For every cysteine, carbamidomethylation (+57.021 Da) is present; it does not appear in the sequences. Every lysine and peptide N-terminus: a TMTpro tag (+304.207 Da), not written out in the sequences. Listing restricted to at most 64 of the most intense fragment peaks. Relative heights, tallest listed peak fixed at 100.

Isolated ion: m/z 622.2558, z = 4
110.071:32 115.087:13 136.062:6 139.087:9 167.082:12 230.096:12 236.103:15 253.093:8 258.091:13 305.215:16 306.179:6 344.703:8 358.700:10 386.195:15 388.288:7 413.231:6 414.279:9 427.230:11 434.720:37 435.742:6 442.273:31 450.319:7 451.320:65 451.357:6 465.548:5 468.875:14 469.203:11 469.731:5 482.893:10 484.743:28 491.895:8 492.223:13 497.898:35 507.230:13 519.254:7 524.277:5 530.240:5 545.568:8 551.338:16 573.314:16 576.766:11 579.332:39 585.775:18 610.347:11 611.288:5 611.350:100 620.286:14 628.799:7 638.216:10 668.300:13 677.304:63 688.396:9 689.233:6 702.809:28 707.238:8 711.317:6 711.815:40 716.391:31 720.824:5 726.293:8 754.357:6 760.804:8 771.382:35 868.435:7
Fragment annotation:
611.350: y(2)
451.320: y(1)
677.304: b(9)-H3PO4++
579.332: b(2)
434.720: y(4)++
771.382: y(3)
110.071: imm H
442.273: b(1)
716.391: b(3)
484.743: b(5)++
305.215: whole tag
551.338: a(2)
386.195: y(3)++
620.286: b(8)-H3PO4++
258.091: int(PC)
230.096: int(PC-CO)
427.230: b(4)++
576.766: b(7)-H3PO4++
358.700: b(3)++
414.279: a(1)
688.396: a(3)
760.804: b(10)-H3PO4++
253.093: int(HD)
726.293: b(9)++
868.435: y(4)
519.254: b(6)-H3PO4++
754.357: y(3)-NH3
306.179: y(2)++
Best hit: HHHHDS[+79.9663]DSNS[+79.9663]PCCK
Match probability: 80%
Next best: HHHHDSDS[+79.9663]NS[+79.9663]PCCK, 15%
Too few site-determining ions to place the modification firmly.
Taxon: Homo sapiens

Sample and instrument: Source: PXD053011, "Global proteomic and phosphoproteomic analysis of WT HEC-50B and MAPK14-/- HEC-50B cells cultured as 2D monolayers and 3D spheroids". This sample is of Homo sapiens origin. Digestion protease: trypsin. Recorded with HCD fragmentation (instrument: Orbitrap Exploris 480).